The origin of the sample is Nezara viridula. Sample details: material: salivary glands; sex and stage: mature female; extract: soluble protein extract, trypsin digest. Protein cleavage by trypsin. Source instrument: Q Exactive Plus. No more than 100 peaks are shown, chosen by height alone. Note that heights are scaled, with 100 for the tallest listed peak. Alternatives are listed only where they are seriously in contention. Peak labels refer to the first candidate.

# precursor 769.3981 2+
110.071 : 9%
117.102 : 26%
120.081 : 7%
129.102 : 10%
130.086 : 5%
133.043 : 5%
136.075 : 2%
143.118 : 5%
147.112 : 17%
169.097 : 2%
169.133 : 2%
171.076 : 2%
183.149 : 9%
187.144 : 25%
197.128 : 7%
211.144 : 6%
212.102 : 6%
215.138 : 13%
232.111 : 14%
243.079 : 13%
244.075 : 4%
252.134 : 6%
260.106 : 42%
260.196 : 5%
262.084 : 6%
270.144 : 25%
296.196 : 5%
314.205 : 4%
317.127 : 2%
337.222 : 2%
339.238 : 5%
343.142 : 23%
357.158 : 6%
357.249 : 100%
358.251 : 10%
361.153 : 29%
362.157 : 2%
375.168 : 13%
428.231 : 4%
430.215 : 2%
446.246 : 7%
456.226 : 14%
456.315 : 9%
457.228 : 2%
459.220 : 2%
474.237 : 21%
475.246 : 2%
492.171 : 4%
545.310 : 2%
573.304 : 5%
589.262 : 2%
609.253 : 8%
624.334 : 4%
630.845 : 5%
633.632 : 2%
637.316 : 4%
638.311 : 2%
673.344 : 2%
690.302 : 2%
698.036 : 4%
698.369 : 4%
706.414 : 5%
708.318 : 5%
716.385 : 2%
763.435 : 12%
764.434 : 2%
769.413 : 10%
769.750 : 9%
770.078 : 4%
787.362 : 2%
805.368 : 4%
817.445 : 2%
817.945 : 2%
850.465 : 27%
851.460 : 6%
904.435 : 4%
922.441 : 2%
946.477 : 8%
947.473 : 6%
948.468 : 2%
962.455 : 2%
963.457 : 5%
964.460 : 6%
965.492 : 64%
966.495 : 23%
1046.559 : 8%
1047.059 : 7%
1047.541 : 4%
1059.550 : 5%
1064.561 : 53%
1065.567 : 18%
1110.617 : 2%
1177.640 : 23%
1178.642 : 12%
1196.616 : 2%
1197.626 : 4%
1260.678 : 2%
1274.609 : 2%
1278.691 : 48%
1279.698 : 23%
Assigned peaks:
147.112	y(1) +K
260.196	y(2) +L
357.249	y(3) +P
456.315	y(4) +V
706.414	y(6) +SY
763.435	y(7) +G
850.465	y(8) +S
965.492	y(9) +D
1064.561	y(10) +V
1177.640	y(11) +L
1278.691	y(12) +T
260.106	b(2) +VC[+57.0215]
361.153	b(3) +T
474.237	b(4) +L
573.304	b(5) +V
129.102	y(1)-H2O
130.086	y(1)-NH3
339.238	y(3)-H2O
1047.541	y(10)-NH3
1260.678	y(12)-H2O
630.845	y(12)-H2O^2+
343.142	b(3)-H2O
456.226	b(4)-H2O
232.111	a(2)
545.310	a(5)
169.133	VP-CO internal
183.149	PL-CO internal
197.128	VP internal
211.144	PL internal
244.075	C[+57.0215]T-H2O internal
262.084	C[+57.0215]T internal
296.196	TLV-H2O internal
314.205	TLV internal
357.158	C[+57.0215]TL-H2O internal
375.168	C[+57.0215]TL internal
133.043	immonium C(cam)
136.075	immonium Y
358.251	y(3) isotope
362.157	b(3) isotope
457.228	b(4)-H2O isotope
764.434	y(7) isotope
966.495	y(9) isotope
1065.567	y(10) isotope
1178.642	y(11) isotope
1279.698	y(12) isotope
Suggested sequence: VC[+57.0215]TLVDSGSYVPLK
Estimated confidence: 0.99
Mods: carbamidomethylation on C2; Chemical formula: C68H112N16O22S; Precursor mass error: -2.7 ppm; Intensity explained: 69%; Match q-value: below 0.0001; Organism: Nezara viridula; Precursor neutral mass: 1536.782 Da; Order taken from the database: V1-C2, S9-Y10
Further peaks fit a co-eluting peptide: TIAGSKDPVLQHLTELQEQAK [z=3] - b(2) 215.138, y(4) 475.246, y(8) 946.477, b(11) 1110.617, y(10) 1196.616